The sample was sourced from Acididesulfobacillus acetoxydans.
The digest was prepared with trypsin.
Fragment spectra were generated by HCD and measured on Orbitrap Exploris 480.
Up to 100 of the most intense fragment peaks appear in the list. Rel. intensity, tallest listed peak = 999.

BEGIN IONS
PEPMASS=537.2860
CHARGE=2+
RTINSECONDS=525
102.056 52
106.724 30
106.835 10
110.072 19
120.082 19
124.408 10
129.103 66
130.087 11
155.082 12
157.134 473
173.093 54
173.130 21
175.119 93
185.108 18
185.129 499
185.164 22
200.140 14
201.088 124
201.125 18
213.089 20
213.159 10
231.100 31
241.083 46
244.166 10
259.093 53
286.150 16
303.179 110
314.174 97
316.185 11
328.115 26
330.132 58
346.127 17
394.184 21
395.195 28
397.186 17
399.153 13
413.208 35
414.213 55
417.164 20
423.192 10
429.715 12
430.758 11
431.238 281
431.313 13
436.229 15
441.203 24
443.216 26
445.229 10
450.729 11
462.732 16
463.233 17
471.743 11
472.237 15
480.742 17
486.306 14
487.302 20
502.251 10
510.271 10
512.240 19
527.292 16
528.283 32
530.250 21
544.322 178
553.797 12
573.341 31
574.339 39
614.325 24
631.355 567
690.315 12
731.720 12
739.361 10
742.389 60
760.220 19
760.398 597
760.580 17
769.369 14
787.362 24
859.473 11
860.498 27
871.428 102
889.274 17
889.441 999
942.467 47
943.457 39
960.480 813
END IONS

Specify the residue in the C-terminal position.
Arginine, written R.

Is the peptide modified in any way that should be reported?
No, nothing to report.

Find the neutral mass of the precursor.
1072.557 Da, where the mass equals 2 times (m/z − 1.00728).

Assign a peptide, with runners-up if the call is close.
1. IAEESIQQR | 99%

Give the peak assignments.
175.119 is y1, 303.179 is y2, 431.238 is y3, 544.322 is y4, 631.355 is y5, 316.185 is y5(2+), 760.398 is y6, 889.441 is y7, 445.229 is y7(2+), 960.480 is y8, 480.742 is y8(2+), 185.129 is b2, 314.174 is b3, 443.216 is b4, 530.250 is b5, 286.150 is y2-NH3, 414.213 is y3-NH3, 527.292 is y4-NH3, 614.325 is y5-NH3, 742.389 is y6-H2O, 871.428 is y7-H2O, 942.467 is y8-H2O, 943.457 is y8-NH3, 471.743 is y8-H2O(2+), 512.240 is b5-H2O, 157.134 is a2, 502.251 is a5, 528.283 is precursor-H2O(2+), 173.093 is internal-AE-CO, 173.130 is internal-SI-CO, 201.088 is internal-AE, 201.125 is internal-SI, 231.100 is internal-EE-CO, 241.083 is internal-EE-H2O, 259.093 is internal-EE, 328.115 is internal-EES-H2O, 330.132 is internal-AEE, 346.127 is internal-EES, 417.164 is internal-AEES, 102.056 is Imm-E

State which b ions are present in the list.
b2, b3, b4 and b5.

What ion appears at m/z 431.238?
The ion observed at m/z 431.238 is y3. It represents the last 3 residues (QQR), charge 1+.

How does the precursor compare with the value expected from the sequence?
Since the calculated m/z is 537.2829, the error works out to +5.7 ppm.